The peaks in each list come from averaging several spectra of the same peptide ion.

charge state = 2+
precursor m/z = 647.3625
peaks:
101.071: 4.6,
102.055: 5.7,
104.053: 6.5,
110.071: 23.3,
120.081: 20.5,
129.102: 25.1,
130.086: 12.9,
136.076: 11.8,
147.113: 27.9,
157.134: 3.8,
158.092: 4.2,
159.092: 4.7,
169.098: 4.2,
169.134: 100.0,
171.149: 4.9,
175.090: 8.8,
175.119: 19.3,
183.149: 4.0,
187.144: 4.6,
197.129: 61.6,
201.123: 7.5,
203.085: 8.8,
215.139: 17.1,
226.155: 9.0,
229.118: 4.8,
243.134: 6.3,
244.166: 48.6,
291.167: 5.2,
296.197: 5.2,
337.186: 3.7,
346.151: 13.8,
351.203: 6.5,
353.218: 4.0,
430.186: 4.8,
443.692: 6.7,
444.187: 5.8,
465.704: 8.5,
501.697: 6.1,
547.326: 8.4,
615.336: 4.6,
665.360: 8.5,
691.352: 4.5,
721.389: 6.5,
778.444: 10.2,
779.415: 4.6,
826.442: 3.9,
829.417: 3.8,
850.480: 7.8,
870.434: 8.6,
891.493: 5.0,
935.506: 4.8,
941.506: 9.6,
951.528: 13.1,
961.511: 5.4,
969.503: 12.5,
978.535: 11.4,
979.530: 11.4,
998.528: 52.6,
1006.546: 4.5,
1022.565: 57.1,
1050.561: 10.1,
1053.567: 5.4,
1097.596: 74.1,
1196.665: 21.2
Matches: {"PVVGYIAGVTAPK and a sodium ion in place of a proton (+21.982 Da), position not fixed by the fragments": "high, 99%"}
Protein match: Succinate--CoA ligase [ADP-forming] subunit alpha (sucD, P0AGE9); Protein positions: 229-241; Taxon: Escherichia coli
Matched peaks: y1 169.098 | y3 337.186 | y7 665.360 | y8 778.444 | y9 941.506 | y10 998.528 | y11 1097.596 | y12 1196.665 | b2 197.129 | b3 296.197 | b4 353.218 | a2 169.134 | internal VT 201.123 | immonium Y 136.076

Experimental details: This one is from Escherichia coli. Fragmentation type: HCD.